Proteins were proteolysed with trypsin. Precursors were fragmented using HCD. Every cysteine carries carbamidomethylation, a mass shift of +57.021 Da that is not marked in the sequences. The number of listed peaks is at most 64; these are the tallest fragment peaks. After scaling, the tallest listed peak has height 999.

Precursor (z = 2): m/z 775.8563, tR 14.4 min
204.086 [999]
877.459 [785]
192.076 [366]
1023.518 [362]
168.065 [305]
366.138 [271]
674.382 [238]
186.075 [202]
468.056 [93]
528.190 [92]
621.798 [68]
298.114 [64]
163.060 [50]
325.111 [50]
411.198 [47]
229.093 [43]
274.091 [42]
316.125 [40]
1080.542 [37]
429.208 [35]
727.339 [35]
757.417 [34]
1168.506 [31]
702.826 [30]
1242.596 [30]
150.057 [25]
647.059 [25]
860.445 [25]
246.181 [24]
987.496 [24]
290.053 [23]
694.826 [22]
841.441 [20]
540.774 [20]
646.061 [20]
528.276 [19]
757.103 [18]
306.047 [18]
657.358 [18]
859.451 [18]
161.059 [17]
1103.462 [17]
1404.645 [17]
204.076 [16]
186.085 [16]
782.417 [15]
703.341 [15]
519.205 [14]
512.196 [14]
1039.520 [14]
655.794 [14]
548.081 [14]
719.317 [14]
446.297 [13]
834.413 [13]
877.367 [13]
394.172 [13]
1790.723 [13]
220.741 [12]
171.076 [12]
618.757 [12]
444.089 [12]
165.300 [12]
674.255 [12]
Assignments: 246.181 = y_2; 446.297 = y_4; 229.093 = b_3; 429.208 = b_5; 528.276 = b_6; 411.198 = b_5-H2O; 168.065 = HexNAc-2H2O; 186.075 = HexNAc-H2O; 204.086 = HexNAc; 366.138 = HexHexNAc; 512.196 = HexHexNAcFuc; 528.190 = Hex2HexNAc; 540.774 = Y2^2; 621.798 = Y3^2; 674.382 = Y0; 702.826 = Y4^2; 877.459 = Y1; 1023.518 = Y1+Fuc; 1080.542 = Y2; 1242.596 = Y3; 1404.645 = Y4
Candidate peptides:
1. GGN(HexNAc2Hex2Fuc1)LSVK (high)
Formula: C62H107N11O34
Calculated mass: 1549.6982 Da
Mass error: -0.1 ppm
Bonds covered: 3 of 6
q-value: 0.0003
Neutral mass: 1549.698 Da
Stretches of unproven order: G1-N3, L4-S5